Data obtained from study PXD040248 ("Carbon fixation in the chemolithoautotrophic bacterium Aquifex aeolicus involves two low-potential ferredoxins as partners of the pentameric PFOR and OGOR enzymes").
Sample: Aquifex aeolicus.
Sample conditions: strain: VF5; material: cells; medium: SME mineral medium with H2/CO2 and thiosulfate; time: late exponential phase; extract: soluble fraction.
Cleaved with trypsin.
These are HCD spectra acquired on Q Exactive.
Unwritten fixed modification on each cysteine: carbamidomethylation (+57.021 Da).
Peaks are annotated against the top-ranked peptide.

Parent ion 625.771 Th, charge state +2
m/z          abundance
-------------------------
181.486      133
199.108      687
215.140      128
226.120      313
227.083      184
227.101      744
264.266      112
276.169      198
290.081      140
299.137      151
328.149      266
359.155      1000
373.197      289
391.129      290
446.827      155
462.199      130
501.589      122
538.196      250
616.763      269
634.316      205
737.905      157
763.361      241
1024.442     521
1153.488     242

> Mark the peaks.
y3 = 359.155, y5 = 634.316, y6 = 763.361, y7 2+ = 462.199, y8 = 1024.442, y9 = 1153.488, b2 = 227.101, b3 = 328.149, a2 = 199.108, parent-H2O 2+ = 616.763, internal PQ = 226.120, internal FK = 276.169, internal CE = 290.081, internal ETC = 391.129, internal TCEF = 538.196

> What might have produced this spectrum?
PETCEFKPQD (confidence 99%)

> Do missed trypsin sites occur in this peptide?
Missed sites: 0.

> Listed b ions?
b2 and b3.